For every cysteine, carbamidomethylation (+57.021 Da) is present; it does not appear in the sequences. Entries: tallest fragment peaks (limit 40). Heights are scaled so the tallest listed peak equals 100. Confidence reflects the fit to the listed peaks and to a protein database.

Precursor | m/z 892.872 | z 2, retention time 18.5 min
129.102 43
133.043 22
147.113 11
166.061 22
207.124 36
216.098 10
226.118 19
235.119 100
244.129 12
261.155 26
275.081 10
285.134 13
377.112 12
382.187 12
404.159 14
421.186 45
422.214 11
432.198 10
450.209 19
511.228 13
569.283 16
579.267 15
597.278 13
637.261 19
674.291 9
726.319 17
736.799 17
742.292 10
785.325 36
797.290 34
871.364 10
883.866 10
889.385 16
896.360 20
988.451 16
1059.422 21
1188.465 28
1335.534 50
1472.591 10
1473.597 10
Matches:
#1 GGTPHFEYVCSECNK 0.99
Monoisotopic mass: 1783.7294 Da | Explained intensity: 93% | Bonds covered: 11 of 14 | Protein's organism: Aliivibrio salmonicida | Precursor neutral mass: 1783.729 Da
Ions assigned: 147.113 = y1, 261.155 = y2, 421.186 = y3, 637.261 = y5, 797.290 = y6, 896.360 = y7, 1059.422 = y8, 1188.465 = y9, 1335.534 = y10, 1472.591 = y11, 736.799 = y11 2+, 785.325 = y12 2+, 216.098 = b3, 450.209 = b5, 597.278 = b6, 726.319 = b7, 889.385 = b8, 988.451 = b9, 129.102 = y1-H2O, 244.129 = y2-NH3, 404.159 = y3-NH3, 432.198 = b5-H2O, 579.267 = b6-H2O, 422.214 = a5, 569.283 = a6, 883.866 = parent-H2O 2+, 207.124 = internal-PH-CO, 235.119 = internal-PH, 275.081 = internal-CN, 285.134 = internal-HF, 377.112 = internal-CSE, 382.187 = internal-PHF, 511.228 = internal-PHFE, 674.291 = internal-PHFEY, 133.043 = immonium C(cam), 1473.597 = y11 M+1

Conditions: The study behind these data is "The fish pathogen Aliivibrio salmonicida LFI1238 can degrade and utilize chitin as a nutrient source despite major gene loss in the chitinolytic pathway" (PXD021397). The biological material was derived from Aliivibrio salmonicida LFI1238. Experimental condition: strain: LFI1238; medium: minimal medium with 1% beta-chitin as sole carbon source; time: mid-exponential phase. The digest was prepared with trypsin. The instrument was Q Exactive, and the fragmentation method was HCD.